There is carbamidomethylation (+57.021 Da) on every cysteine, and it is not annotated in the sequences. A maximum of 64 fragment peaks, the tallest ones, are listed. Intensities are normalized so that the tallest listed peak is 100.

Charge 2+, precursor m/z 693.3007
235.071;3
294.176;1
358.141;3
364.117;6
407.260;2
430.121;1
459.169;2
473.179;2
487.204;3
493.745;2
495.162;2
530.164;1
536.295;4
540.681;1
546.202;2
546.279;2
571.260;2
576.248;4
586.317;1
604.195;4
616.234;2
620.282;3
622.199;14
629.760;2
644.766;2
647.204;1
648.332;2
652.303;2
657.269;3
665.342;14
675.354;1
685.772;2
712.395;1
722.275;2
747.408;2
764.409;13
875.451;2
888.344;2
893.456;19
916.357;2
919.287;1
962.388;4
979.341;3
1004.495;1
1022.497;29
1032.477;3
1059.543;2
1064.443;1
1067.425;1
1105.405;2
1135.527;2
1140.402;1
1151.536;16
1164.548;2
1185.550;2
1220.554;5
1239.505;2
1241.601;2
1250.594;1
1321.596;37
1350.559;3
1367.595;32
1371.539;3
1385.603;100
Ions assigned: 235.071 [b2], 294.176 [y2], 364.117 [b3], 407.260 [y3], 536.295 [y4], 604.195 [b5-H2O], 622.199 [b5], 648.332 [y5-NH3], 657.269 [b6-CH4SO], 665.342 [y5], 764.409 [y6], 875.451 [y7-H2O], 893.456 [y7], 979.341 [b8], 1004.495 [y8-H2O], 1022.497 [y8], 1151.536 [y9], 1220.554 [y10-H2O], 1239.505 [b10], 1385.603 [parent]
Interpretation: M(ox)SEEEVEELFK (prob. 99%)
Modified residues: oxidation on M1 | Theoretical neutral mass: 1384.6068 Da | Precursor mass error: -14.4 ppm | Share of listed intensity explained: 62% | Backbone bonds with an ion: 9 of 10 | Organism: Periconia digitata | Precursor neutral mass: 1384.587 Da

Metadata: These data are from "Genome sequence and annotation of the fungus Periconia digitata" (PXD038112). This one is from Periconia digitata. Sample details: strain: Y3 (CNCM I-4278); material: mycelium. The proteins had been digested by trypsin. Mass spectrometer: timsTOF Pro.